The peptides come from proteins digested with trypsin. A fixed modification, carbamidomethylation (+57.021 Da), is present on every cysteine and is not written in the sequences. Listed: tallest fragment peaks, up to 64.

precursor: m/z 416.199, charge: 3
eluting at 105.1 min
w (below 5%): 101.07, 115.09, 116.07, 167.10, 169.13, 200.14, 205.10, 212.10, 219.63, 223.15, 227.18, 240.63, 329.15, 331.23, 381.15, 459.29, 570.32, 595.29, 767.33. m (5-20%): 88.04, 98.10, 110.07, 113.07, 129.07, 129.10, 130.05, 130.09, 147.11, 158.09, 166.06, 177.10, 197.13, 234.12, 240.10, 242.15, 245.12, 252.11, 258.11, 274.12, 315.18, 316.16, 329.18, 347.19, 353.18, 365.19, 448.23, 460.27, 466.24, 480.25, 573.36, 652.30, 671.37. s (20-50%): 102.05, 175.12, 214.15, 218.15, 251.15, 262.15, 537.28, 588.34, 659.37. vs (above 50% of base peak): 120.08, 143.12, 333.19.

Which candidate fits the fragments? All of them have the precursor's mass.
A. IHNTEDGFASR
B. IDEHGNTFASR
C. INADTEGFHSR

Option A.

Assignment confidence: 99%
Annotation: 175.12 (y1) | 262.15 (y2) | 333.19 (y3) | 167.10 (y3^2) | 480.25 (y4) | 240.63 (y4^2) | 537.28 (y5) | 652.30 (y6) | 251.15 (b2) | 365.19 (b3) | 466.24 (b4) | 595.29 (b5) | 767.33 (b7) | 158.09 (y1-NH3) | 245.12 (y2-NH3) | 315.18 (y3-H2O) | 316.16 (y3-NH3) | 448.23 (b4-H2O) | 223.15 (a2) | 177.10 (internal GF-CO) | 205.10 (internal GF) | 252.11 (internal HN) | 88.04 (D immonium) | 102.05 (E immonium) | 110.07 (H immonium) | 120.08 (F immonium)